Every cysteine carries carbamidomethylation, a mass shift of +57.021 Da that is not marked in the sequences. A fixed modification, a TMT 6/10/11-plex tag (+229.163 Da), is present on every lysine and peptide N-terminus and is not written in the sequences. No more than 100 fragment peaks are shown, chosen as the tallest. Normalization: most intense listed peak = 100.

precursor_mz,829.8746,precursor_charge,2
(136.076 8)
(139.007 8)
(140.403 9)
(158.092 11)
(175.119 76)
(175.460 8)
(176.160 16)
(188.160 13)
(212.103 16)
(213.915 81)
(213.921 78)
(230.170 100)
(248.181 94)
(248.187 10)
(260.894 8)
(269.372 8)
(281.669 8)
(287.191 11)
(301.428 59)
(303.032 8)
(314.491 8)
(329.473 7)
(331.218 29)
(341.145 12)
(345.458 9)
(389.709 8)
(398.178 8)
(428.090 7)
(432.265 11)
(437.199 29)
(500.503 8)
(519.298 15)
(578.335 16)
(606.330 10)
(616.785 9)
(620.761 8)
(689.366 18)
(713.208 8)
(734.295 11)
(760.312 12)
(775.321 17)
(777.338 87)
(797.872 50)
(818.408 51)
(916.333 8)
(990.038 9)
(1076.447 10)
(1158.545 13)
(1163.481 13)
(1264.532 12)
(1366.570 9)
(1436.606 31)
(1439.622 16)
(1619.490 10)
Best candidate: TTSSM(ox)EPNEMMR [very strong, 99%]
PTMs: oxidation on M5
Backbone bonds with an ion: 7 of 11
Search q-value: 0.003
Protein: Serine/threonine-protein kinase MARK2 (Mark2, Q05512)
Location: 689-700
Organism: Mus musculus
Measured neutral mass: 1657.735 Da
Order not fixed by the main ion series: M5-E6, P7-E9
Identified fragments:
158.092 y1-NH3
175.119 y1
230.170 intact tag
331.218 b1
341.145 internal EPN
432.265 b2
437.199 y3
519.298 b3
578.335 a4
606.330 b4
689.366 b5-CH4SO
760.312 y6-NH3
777.338 y6
797.872 p-CH4SO^2
818.408 b6-CH4SO
1076.447 y9-CH4SO
1158.545 b9-CH4SO
1163.481 y10-CH4SO
1264.532 y11-CH4SO

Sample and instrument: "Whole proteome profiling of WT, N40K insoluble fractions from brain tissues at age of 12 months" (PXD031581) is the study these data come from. Sample: Mus musculus. Experimental condition: run type: fraction series; material: hippocampus; time: 12 months of age; extract: RIPA-insoluble fraction (8 M urea, 2% SDS); tmt mix: wild type and N40K transgenic; fraction: 28. Proteolytic enzyme: trypsin. Measured on Q Exactive HF (HCD).